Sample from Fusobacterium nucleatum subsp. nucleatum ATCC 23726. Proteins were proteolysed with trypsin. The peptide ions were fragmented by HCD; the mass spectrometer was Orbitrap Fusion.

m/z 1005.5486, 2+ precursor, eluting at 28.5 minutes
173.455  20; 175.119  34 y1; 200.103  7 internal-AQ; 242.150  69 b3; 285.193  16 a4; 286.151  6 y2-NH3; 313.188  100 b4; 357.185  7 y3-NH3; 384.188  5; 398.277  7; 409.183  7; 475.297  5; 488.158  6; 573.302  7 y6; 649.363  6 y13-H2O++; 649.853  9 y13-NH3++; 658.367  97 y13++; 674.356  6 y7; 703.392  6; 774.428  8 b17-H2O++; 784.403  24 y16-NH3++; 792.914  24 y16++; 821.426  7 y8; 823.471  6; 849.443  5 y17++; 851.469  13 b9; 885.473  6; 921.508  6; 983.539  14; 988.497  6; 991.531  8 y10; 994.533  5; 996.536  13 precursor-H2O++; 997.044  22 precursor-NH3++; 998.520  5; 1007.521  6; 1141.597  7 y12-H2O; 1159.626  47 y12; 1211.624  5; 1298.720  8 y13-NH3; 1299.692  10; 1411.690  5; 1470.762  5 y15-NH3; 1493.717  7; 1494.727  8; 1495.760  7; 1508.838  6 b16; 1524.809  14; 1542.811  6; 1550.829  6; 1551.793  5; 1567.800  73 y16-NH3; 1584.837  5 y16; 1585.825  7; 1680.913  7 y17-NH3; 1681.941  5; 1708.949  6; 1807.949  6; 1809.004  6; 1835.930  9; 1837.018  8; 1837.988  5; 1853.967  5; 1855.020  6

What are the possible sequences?
GAIAIPGDRPAGIFTAGAAQR
Confidence: 0.99
Runners-up: n/a

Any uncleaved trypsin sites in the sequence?
Missed cleavages: none.

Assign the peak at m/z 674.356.
The annotation at m/z 674.356 is y7, which stands for the last 7 residues (TAGAAQR), charge 1+.

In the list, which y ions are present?
y1, y6, y7, y8, y10, y12, y13, y16 and y17.